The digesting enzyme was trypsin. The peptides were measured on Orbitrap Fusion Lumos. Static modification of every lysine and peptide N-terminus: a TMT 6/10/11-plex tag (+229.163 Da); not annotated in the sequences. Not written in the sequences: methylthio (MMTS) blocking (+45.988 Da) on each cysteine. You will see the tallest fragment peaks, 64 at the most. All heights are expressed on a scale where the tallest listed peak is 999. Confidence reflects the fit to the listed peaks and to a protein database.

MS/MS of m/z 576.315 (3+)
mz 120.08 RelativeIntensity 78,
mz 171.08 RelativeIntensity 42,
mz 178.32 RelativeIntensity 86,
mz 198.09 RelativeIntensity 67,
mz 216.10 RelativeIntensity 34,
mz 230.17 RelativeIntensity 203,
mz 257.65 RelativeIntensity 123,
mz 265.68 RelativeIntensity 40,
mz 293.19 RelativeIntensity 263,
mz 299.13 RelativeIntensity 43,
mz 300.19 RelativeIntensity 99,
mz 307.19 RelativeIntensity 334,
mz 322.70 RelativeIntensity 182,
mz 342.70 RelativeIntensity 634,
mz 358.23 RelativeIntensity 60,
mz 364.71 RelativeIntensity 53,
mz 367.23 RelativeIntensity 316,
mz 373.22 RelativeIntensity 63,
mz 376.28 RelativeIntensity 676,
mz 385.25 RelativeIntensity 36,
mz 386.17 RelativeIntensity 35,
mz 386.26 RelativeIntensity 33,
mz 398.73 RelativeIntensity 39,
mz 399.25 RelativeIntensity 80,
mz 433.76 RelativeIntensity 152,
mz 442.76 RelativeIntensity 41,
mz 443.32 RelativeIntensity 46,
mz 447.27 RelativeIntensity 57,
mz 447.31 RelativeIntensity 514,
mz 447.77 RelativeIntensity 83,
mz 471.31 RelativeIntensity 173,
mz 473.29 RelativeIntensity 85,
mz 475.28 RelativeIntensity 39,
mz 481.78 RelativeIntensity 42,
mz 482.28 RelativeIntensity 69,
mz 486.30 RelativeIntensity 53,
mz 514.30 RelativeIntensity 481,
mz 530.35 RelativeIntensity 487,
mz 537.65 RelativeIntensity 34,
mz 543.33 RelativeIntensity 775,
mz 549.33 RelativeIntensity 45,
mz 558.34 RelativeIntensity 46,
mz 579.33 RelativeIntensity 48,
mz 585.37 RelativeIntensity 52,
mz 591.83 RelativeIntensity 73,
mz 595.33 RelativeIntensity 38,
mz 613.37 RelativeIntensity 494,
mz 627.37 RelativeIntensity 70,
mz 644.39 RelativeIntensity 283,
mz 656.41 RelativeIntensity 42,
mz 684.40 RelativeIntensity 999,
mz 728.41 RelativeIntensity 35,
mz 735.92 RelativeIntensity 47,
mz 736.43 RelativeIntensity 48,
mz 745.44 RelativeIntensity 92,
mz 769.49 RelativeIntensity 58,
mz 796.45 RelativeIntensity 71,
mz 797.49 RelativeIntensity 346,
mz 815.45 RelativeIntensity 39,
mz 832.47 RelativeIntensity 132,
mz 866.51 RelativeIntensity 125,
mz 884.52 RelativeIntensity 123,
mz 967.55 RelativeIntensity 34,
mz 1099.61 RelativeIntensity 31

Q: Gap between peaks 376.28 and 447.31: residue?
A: For a gap of 71.03, the match is alanine (A), with residue mass 71.04.

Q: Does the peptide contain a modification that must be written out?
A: Yes. Reportable: phosphorylation on T9.

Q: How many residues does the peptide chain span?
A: 11 residues long.

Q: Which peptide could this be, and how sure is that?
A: HFVALSTNT[Phospho]AK (prob. 99%)

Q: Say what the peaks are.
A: 120.08 = immonium F, 198.09 = int. TN-H2O, 216.10 = int. TN, 230.17 = whole tag, 257.65 = b2^2, 265.68 = y3-H3PO4^2, 307.19 = b3^2, 322.70 = y4-H3PO4^2, 342.70 = b4^2, 367.23 = b1, 373.22 = y5-H3PO4^2, 376.28 = y1, 399.25 = b5^2, 433.76 = b6-H2O^2, 442.76 = b6^2, 447.31 = y2, 486.30 = a2, 514.30 = b2, 530.35 = y3-H3PO4, 585.37 = a3, 591.83 = b9-H3PO4^2, 613.37 = b3, 644.39 = y4-H3PO4, 656.41 = a4, 684.40 = b4, 745.44 = y5-H3PO4, 769.49 = a5, 797.49 = b5, 832.47 = y6-H3PO4, 866.51 = b6-H2O, 884.52 = b6, 967.55 = b7-H2O, 1099.61 = b8

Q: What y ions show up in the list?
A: y1 and y2.

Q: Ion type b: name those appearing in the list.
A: b1, b2, b3, b4, b5, b6 and b8.

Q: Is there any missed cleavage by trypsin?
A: It has none.